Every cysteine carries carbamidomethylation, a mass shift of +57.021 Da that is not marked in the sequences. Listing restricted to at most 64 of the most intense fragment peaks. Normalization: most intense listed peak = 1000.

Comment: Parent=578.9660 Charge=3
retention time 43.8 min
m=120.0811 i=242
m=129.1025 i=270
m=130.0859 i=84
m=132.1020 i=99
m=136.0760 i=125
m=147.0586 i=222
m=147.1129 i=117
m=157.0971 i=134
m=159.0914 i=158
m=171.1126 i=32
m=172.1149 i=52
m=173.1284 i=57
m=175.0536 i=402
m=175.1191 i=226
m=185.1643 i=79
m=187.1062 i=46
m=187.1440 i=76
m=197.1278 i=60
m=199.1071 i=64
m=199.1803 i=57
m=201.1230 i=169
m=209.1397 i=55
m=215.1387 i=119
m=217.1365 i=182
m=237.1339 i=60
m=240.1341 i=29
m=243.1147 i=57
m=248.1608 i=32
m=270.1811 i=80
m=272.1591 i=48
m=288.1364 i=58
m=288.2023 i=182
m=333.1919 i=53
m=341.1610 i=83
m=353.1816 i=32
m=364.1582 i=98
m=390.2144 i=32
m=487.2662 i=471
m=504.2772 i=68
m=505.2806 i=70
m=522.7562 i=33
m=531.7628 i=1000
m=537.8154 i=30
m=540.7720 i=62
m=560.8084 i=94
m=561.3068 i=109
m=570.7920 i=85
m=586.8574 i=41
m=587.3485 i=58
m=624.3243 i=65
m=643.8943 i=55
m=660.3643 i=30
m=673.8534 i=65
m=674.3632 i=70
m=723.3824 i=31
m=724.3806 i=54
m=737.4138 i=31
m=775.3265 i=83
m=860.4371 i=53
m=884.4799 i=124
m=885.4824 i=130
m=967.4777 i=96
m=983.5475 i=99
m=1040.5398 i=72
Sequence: [Carbamyl]-MLTPEHVFIHPGWK 99%
Elemental formula: C82H119N21O19S | Calculated mass: 1733.8712 Da | Precursor mass error: +2.9 ppm | Backbone bonds with an ion: 12 of 13 | Source protein: Complement C1s subcomponent (C1S, P09871) | Location: 502-515 | Protein's organism: Homo sapiens | Measured neutral mass: 1733.876 Da
Assignments:
- y_4, 487.27
- b_1, 175.05
- y_1-H2O, 129.10
- Imm-F, 120.08
- a_1, 147.06
- Imm-W, 159.09
- y_7 isotope, 885.48
- y_7, 884.48
- y_1, 147.11
- y_9++ isotope, 561.31
- y_8, 983.55
- y_9++, 560.81
- y_1-NH3, 130.09
- internal-PGW, 341.16
- y_5, 624.32
- y_11++, 673.85
- b_2, 288.14
- y_12++, 724.38
- y_2, 333.19
- y_3, 390.21
- y_6, 737.41
- internal-PEHVFI, 723.38

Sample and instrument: The sample was sourced from Homo sapiens. Experimental condition: material: lung tissue; clinical group: lung squamous cell carcinoma tumor; method: label-free LC-MS/MS, Q Exactive, basic reversed-phase fractionation; fraction: bRPLC fraction 12. Enzyme used for proteolysis: trypsin. Fragmentation was done with HCD.